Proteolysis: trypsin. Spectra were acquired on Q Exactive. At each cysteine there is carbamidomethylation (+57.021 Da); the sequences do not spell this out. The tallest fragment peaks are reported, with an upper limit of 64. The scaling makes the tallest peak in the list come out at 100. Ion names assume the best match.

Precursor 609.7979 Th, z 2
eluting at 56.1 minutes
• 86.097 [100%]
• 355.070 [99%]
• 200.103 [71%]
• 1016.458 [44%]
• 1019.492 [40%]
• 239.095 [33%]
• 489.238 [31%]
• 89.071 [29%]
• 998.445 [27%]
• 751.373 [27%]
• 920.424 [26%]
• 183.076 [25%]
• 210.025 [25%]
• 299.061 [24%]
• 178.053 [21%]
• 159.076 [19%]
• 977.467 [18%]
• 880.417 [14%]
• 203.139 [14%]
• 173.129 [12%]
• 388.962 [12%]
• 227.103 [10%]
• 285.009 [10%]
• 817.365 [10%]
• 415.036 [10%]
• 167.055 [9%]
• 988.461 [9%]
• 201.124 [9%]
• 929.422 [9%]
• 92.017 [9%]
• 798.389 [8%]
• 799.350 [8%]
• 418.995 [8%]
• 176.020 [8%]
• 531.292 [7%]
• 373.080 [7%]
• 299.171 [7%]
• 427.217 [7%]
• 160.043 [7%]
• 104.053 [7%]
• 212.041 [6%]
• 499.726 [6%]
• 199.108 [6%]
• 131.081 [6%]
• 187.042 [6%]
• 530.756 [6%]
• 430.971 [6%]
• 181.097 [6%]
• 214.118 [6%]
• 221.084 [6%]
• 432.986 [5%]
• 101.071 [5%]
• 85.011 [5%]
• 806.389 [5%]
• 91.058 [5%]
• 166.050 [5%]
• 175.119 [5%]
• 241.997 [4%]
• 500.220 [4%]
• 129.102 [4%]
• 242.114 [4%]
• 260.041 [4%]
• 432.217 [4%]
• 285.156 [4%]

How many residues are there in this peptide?
Length: 11 residues.

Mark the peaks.
y2 +IA (203.139), y7 (806.389), y8 +N (920.424), y9 +V (1019.492), b2 +AQ (200.103), b3 +V (299.171), b7 (798.389), b8 +M (929.422), b9 +S (1016.458), b2-NH3 (183.076), b9-H2O (998.445), b9-H2O^2+ (499.726), b9-NH3^2+ (500.220), a9 (988.461), imm L/I (86.097), imm Q (101.071), imm M (104.053)

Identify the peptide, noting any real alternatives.
AQVNNRDMSIA - 99%